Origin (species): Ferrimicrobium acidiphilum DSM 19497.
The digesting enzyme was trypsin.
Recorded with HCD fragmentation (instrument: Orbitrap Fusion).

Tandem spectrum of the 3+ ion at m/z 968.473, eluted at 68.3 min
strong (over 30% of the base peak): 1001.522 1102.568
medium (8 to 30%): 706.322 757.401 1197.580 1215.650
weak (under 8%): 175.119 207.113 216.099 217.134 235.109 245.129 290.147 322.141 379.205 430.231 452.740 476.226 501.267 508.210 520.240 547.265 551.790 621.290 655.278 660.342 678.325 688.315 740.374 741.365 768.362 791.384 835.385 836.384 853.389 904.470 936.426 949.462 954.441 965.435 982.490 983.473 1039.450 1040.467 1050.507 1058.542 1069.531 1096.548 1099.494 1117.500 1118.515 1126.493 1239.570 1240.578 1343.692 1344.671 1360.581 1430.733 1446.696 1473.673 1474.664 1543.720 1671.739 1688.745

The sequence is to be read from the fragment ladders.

Converting the precursor at m/z 968.473 (3+) to neutral mass gives 2902.397 Da.

The y ladder begins at 19.018 (water plus a proton) and is read from the C-terminus:
y1 175.119: +156.101 = R
y2 290.147: +115.028 = D
y3 476.226: +186.079 = W
y4 547.265: +71.039 = A
y5 660.342: +113.077 = L/I
y6 757.401: +97.059 = P
y7 904.470: +147.069 = F
y8 1001.522: +97.052 = P
y9 1102.568: +101.046 = T
y10 1215.650: +113.082 = L/I
y12 1430.733: +215.083 = possibly N + T, or Q + S
From the final y ion to the full peptide (MH+): 1472.67 = a gap (residues unknown)

b ions: N-terminus first, starting mass one proton (1.007):
b2 235.109: +234.102 = possibly A + Y, or F + S, or H + P
b3 322.141: +87.032 = S
b5 520.240: +198.099 = possibly P + T
b6 706.322: +186.082 = W
b7 853.389: +147.067 = F
b8 954.441: +101.052 = T
b9 1117.500: +163.059 = Y
b11 1360.581: +243.081 = possibly D + Q, or E + N, or G + W
b12 1473.673: +113.092 = L/I
b14 1688.745: +215.072 = possibly N + T, or Q + S

Together the steps give (234.102 Da)S(198.099 Da)WFTY(243.081 Da)L(215.072 Da)LTPFPLAWDR, with each open stretch written as its mass. Each L may be isoleucine.

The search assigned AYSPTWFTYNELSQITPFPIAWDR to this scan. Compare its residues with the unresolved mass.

234.102 = AY (calculated 234.100)
198.099 = PT (calculated 198.100)
243.081 = NE (calculated 243.086)
215.072 = SQ (calculated 215.091)
Peptide mass: 2902.397 Da (calculated).

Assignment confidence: 99%
What each peak is: 175.12 -> y1, 207.11 -> a2, 216.10 -> int. SQ, 217.13 -> int. PF-CO, 235.11 -> b2, 245.13 -> int. PF, 290.15 -> y2, 322.14 -> b3, 379.21 -> y6²⁺, 430.23 -> int. SQIT, 452.74 -> y7²⁺, 476.23 -> y3, 501.27 -> y8²⁺, 520.24 -> b5, 547.27 -> y4, 551.79 -> y9²⁺, 660.34 -> y5, 678.33 -> a6, 688.32 -> b6-H2O, 706.32 -> b6, 740.37 -> y6-NH3, 757.40 -> y6, 835.39 -> b7-H2O, 853.39 -> b7, 904.47 -> y7, 936.43 -> b8-H2O, 954.44 -> b8, 1001.52 -> y8, 1099.49 -> b9-H2O, 1102.57 -> y9, 1117.50 -> b9, 1215.65 -> y10, 1360.58 -> b11, 1430.73 -> y12, 1473.67 -> b12, 1474.66 -> b12 13C, 1671.74 -> b14-NH3, 1688.75 -> b14